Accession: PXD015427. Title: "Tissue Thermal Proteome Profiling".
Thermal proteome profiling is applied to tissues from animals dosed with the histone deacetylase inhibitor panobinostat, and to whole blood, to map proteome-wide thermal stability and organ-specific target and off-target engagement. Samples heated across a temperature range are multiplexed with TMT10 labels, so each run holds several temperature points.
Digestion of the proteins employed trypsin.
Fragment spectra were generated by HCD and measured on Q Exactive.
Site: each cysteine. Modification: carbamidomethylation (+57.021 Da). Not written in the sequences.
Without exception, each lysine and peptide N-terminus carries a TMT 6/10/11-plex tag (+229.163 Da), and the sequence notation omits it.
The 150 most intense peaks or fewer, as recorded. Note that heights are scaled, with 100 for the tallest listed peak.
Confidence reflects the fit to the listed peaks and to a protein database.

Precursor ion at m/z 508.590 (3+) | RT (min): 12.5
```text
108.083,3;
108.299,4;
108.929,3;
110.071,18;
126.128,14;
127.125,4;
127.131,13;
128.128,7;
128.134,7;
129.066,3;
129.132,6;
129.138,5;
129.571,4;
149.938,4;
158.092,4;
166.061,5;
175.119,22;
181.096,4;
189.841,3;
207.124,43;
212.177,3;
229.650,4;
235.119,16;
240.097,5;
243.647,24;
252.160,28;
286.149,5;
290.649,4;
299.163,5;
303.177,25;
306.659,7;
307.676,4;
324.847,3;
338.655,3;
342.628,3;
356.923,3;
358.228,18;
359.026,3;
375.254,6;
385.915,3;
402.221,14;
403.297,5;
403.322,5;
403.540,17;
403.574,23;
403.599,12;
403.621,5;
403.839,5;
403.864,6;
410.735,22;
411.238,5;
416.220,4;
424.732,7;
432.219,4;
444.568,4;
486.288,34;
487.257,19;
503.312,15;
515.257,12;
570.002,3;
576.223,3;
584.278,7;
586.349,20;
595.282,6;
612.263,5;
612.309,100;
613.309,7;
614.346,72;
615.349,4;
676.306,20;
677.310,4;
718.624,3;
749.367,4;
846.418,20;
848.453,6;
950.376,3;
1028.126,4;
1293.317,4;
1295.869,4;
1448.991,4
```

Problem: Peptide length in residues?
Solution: Its length is 10 residues.

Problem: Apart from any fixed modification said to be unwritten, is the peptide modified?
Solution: Yes - oxidation on M7.

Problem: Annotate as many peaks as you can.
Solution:
110.071	H immonium
126.128	tag reporter
127.125	tag reporter
127.131	tag reporter
128.128	tag reporter
128.134	tag reporter
129.132	tag reporter
129.138	tag reporter
158.092	y_1-NH3
175.119	y_1
286.149	y_2-NH3
303.177	y_2
306.659	y_5-CH4SO^2
338.655	y_5^2
358.228	b_1
416.220	b_5-NH3^2
424.732	b_5^2
432.219	y_3
486.288	b_2
487.257	p-CH4SO^3
515.257	y_4-CH4SO
586.349	a_3
612.309	y_5-CH4SO
613.309	y_5-CH4SO 13C
614.346	b_3
615.349	b_3 13C
676.306	y_5
677.310	y_5 13C
749.367	y_6-CH4SO
846.418	y_7-CH4SO
848.453	b_5

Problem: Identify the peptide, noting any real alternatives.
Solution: QQQPHPM[Oxidation]EQR
Confidence: confident

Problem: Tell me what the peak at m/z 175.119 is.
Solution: The peak at m/z 175.119 is the ion y_1, which here means the last residue (R), charge 1+.

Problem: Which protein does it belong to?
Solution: Isoform 2 of Myotubularin (Mtm1, Q6AXQ4-2), residues 547 to 556 (other genes whose proteins hold it: 2).